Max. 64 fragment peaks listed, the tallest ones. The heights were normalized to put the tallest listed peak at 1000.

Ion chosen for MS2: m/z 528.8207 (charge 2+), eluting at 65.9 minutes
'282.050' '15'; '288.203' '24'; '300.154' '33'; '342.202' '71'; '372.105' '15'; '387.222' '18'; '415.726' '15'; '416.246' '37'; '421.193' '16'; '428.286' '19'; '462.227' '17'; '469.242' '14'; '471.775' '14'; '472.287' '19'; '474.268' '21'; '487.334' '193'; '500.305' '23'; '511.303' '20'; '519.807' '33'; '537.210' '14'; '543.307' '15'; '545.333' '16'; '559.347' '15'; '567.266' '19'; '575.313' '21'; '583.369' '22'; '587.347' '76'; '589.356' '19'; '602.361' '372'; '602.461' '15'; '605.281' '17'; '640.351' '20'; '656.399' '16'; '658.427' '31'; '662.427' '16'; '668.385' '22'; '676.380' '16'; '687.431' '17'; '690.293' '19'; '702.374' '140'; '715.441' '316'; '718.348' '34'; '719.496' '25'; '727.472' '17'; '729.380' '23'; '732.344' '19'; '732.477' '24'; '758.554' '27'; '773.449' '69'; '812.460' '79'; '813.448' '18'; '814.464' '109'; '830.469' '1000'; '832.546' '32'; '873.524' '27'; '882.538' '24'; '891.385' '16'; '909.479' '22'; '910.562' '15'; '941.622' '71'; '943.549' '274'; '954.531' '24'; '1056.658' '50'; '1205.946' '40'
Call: LLDLDALRK
Reliability: 99%
Alternative assignments: none in contention
Mods: none | Calculated monoisotopic mass: 1055.6339 Da | Intensity explained: 61% | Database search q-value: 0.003 | Species: Homo sapiens | Precursor neutral mass: 1055.627 Da
Peaks accounted for: 300.154 is int LDA, 342.202 is b3, 472.287 is y8++, 487.334 is y4, 602.361 is y5, 715.441 is y6, 812.460 is y7-H2O, 813.448 is y7-NH3, 830.469 is y7, 943.549 is y8

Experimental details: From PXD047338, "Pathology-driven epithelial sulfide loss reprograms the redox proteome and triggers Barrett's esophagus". Sample from Homo sapiens. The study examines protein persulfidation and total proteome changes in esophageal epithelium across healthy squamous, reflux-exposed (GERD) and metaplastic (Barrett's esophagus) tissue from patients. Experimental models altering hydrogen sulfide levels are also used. Experimental condition: material: esophageal biopsy. Proteins were cut into peptides with trypsin. The instrument was timsTOF Pro 2.